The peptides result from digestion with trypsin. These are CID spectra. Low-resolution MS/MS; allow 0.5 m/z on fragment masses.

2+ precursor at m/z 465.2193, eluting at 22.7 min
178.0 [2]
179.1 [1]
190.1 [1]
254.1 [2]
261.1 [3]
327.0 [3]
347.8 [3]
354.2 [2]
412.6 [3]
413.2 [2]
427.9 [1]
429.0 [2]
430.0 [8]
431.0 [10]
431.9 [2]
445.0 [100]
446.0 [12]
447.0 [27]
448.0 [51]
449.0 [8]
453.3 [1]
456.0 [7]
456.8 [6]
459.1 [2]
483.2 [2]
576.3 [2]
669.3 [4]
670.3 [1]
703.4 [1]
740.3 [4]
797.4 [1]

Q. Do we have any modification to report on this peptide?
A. Negative.

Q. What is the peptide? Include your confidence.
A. GPAGAESVAGN
Posterior probability: 99%
Other contenders: none in contention

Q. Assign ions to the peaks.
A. 190.1 [y2] | 261.1 [y3] | 354.2 [b5] | 483.2 [b6] | 669.3 [b8] | 670.3 [b8 iso1] | 740.3 [b9] | 797.4 [b10]